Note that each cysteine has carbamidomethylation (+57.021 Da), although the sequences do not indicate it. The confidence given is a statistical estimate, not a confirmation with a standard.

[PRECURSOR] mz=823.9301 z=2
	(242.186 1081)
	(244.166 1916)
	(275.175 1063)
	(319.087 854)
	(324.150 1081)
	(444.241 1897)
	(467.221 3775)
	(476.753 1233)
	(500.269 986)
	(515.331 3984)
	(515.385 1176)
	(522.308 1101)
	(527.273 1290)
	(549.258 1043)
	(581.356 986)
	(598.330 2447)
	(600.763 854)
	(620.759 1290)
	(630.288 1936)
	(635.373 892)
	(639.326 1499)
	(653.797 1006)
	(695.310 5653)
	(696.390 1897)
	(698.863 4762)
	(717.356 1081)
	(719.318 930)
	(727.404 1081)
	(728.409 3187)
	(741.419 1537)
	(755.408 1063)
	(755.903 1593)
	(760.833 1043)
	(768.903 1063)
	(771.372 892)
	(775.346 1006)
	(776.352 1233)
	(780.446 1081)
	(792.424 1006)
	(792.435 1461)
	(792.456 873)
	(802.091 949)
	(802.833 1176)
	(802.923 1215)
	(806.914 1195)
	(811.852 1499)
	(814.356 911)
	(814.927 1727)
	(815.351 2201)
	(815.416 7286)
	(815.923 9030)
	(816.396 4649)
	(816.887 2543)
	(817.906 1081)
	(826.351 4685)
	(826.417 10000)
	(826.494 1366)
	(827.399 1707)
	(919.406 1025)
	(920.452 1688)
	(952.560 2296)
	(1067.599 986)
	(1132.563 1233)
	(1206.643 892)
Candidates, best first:
* HITDNNPKPDLNIR - probable
Formula: C70H115N23O23
Precursor mass error: -4.8 ppm
Backbone bonds with an ion: 6 of 13
Observed mass: 1645.846 Da
Interpreted peaks:
y4: 515.331
y6: 727.404
y8: 952.560
y12++: 698.863
y13++: 755.408
b4: 467.221
b6: 695.310
b8: 920.452
y11-H2O++: 639.326
b7-NH3: 775.346
precursor-H2O++: 814.927
precursor-NH3++: 815.416
y13++ 13C: 755.903
precursor-NH3++ 13C: 815.923

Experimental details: The sample originates from Flavobacterium sp. F52. Conditions of this sample: strain: DSM2064 (UW101); material: whole cells; medium: minimal A medium with xyloglucan. The peptides come from proteins digested with trypsin. The peptides were measured on Orbitrap Fusion.